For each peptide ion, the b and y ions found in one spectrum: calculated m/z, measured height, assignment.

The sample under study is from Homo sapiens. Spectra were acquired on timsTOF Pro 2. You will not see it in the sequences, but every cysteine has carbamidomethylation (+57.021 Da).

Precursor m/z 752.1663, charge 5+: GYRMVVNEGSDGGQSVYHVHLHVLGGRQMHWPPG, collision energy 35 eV
270.145 / 1000 "y3", 410.710 / 871 "b7(2+)", 503.742 / 821 "b9(2+)", 475.232 / 815 "b8(2+)", 604.772 / 698 "b11(2+)", 979.508 / 654 "y17(2+)",
618.309 / 537 "y11(2+)", 706.370 / 537 "b6", 508.234 / 475 "b4", 736.372 / 426 "y13(2+)", 1154.089 / 426 "y20(2+)", 607.302 / 420 "b5",
1008.483 / 358 "y8", 820.413 / 340 "b7", 1122.526 / 315 "y10", 304.155 / 259 "b5(2+)", 1006.477 / 161 "b9", 949.456 / 111 "b8",
1093.510 / 56 "b10"

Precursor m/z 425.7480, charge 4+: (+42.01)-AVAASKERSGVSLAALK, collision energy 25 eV
402.271 / 1000 "y4", 593.315 / 860 "b12(2+)", 649.857 / 740 "b13(2+)", 260.197 / 578 "y2", 515.355 / 562 "y5", 331.234 / 510 "y3",
301.697 / 389 "y6(2+)", 500.265 / 343 "b10(2+)", 442.230 / 296 "b5", 549.799 / 280 "b11(2+)", 699.367 / 260 "b7", 685.375 / 238 "b14(2+)",
602.387 / 200 "y6", 1185.622 / 178 "b12", 942.500 / 107 "b9", 1130.653 / 25 "y11"

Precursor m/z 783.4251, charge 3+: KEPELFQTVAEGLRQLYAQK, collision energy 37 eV
1046.065 / 1000 "y18(2+)", 876.476 / 314 "y15(2+)", 802.941 / 278 "y14(2+)", 258.145 / 263 "b2", 597.324 / 229 "b5", 933.018 / 207 "y16(2+)",
622.356 / 195 "y5", 872.451 / 192 "b7", 1101.581 / 192 "b19(2+)", 538.814 / 189 "y9(2+)", 799.930 / 182 "b14(2+)", 638.854 / 179 "y11(2+)",
665.338 / 174 "b12(2+)", 920.502 / 157 "b16(2+)", 997.539 / 156 "y17(2+)", 688.388 / 152 "y12(2+)", 1002.033 / 151 "b17(2+)", 487.253 / 142 "b8(2+)",
738.912 / 139 "y13(2+)", 275.171 / 127 "y2", 1037.552 / 126 "b18(2+)", 744.393 / 122 "b6", 1205.664 / 121 "y10", 509.272 / 118 "y4",
1110.587 / 118 "y19(2+)", 1072.567 / 116 "b9", 1076.621 / 113 "y9", 1276.701 / 111 "y11", 346.208 / 104 "y3", 484.240 / 104 "b4",
1272.647 / 101 "b11", 1019.600 / 98 "y8", 1375.769 / 91 "y12", 973.499 / 60 "b8"

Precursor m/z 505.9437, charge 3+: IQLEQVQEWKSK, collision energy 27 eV
637.841 / 1000 "y10(2+)", 581.299 / 928 "y9(2+)", 362.240 / 856 "y3", 516.777 / 737 "y8(2+)", 677.362 / 723 "y5", 242.150 / 718 "b2",
805.420 / 660 "y6", 701.870 / 607 "y11(2+)", 711.404 / 464 "b6", 612.335 / 450 "b5", 904.489 / 440 "y7", 1161.590 / 316 "y9",
1032.547 / 287 "y8", 548.319 / 220 "y4", 1274.674 / 196 "y10", 839.462 / 172 "b7"

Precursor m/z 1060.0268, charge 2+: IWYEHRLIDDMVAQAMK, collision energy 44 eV
778.395 / 1000 "y7", 885.437 / 979 "b6", 1226.632 / 765 "b9", 1571.767 / 521 "b12", 548.286 / 398 "y5"

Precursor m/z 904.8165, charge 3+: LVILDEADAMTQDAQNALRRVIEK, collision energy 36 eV
439.328 / 1000 "b4", 1080.047 / 950 "y19(2+)", 1015.526 / 890 "y18(2+)", 1137.561 / 890 "y20(2+)", 326.244 / 830 "b3", 922.494 / 810 "y16(2+)",
1250.645 / 800 "y22(2+)", 554.355 / 670 "b5", 754.435 / 660 "b7", 1194.103 / 650 "y21(2+)", 980.007 / 630 "y17(2+)", 1283.668 / 490 "b23(2+)",
821.455 / 380 "y14(2+)"

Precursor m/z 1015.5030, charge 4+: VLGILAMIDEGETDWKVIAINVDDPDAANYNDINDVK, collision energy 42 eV
724.836 / 1000 "y13(2+)", 1112.602 / 878 "b11", 496.349 / 845 "b5", 246.181 / 831 "y2", 817.405 / 811 "y7", 547.759 / 804 "y9(2+)",
567.386 / 804 "b6", 1306.170 / 784 "b24(2+)", 1141.609 / 757 "b21(2+)", 588.335 / 703 "y5", 1448.665 / 703 "y13", 992.527 / 648 "b18(2+)",
980.468 / 635 "y8", 1084.587 / 622 "b20(2+)", 1236.585 / 615 "y11", 703.362 / 608 "y6", 475.251 / 595 "y4", 1412.210 / 588 "b26(2+)",
270.181 / 581 "b3", 1094.511 / 581 "y9", 583.278 / 574 "y10(2+)", 1191.143 / 561 "b22(2+)", 490.738 / 527 "y8(2+)", 1165.548 / 521 "y10",
1563.692 / 507 "y14", 1540.268 / 487 "b29(2+)", 926.538 / 459 "b9", 1351.612 / 439 "y12", 839.863 / 432 "y15(2+)", 361.208 / 412 "y3",
811.511 / 399 "b8", 1342.692 / 372 "b13", 782.350 / 365 "y14(2+)", 1028.045 / 358 "b19(2+)", 383.265 / 351 "b4", 1055.581 / 351 "b10",
1643.799 / 277 "b15", 1457.719 / 169 "b14", 698.427 / 149 "b7", 935.985 / 74 "b17(2+)"

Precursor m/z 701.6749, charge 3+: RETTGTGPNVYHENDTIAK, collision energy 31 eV
700.844 / 1000 "y12(2+)", 545.762 / 987 "y9(2+)", 703.337 / 903 "b7", 729.355 / 903 "y13(2+)", 1013.501 / 851 "b10", 657.315 / 844 "b12(2+)",
464.230 / 825 "y8(2+)", 507.254 / 825 "b10(2+)", 778.858 / 818 "b14(2+)", 978.956 / 740 "b18(2+)", 721.837 / 688 "b13(2+)", 661.352 / 682 "y6",
886.895 / 669 "b16(2+)", 927.453 / 597 "y8", 331.234 / 591 "y3", 646.315 / 565 "b6", 1090.516 / 559 "y9", 790.394 / 493 "y7",
1176.564 / 461 "b11", 547.309 / 428 "y5", 432.282 / 383 "y4", 914.433 / 383 "b9", 545.268 / 299 "b5", 836.372 / 286 "b15(2+)",
943.437 / 240 "b17(2+)"

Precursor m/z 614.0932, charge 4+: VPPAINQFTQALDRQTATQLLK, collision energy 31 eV
451.769 / 1000 "y8(2+)", 840.447 / 770 "b15(2+)", 776.418 / 741 "b14(2+)", 743.423 / 648 "y13(2+)", 902.531 / 576 "y8", 793.947 / 561 "y14(2+)",
867.472 / 554 "b8", 720.404 / 540 "b7", 774.472 / 475 "y7", 673.424 / 439 "y6"

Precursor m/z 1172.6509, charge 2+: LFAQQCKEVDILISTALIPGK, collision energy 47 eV
332.197 / 1000 "b3", 699.440 / 812 "y7", 786.472 / 723 "y8", 1104.551 / 634 "b9", 1219.578 / 406 "b10"

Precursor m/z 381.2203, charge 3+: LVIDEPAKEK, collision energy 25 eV
816.410 / 1000 "y7", 572.340 / 708 "y5", 701.383 / 379 "y6", 404.250 / 287 "y3", 475.287 / 192 "y4", 929.494 / 113 "y8"

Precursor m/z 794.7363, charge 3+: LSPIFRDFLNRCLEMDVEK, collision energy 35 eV
1004.493 / 1000 "b16(2+)", 1054.027 / 685 "b17(2+)", 863.418 / 625 "y7", 276.155 / 548 "y2", 777.376 / 482 "y12(2+)", 590.278 / 437 "y9(2+)",
1118.548 / 411 "b18(2+)", 375.224 / 401 "y3", 829.457 / 381 "b7", 1023.449 / 355 "y8", 714.430 / 218 "b6"

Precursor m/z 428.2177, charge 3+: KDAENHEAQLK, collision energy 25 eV
588.335 / 1000 "y5", 520.262 / 900 "y9(2+)", 420.222 / 839 "y7(2+)", 512.228 / 606 "b9(2+)", 577.775 / 550 "y10(2+)", 695.311 / 521 "b6",
448.199 / 427 "b8(2+)", 558.252 / 412 "b5", 968.480 / 389 "y8", 459.293 / 360 "y4", 839.437 / 185 "y7"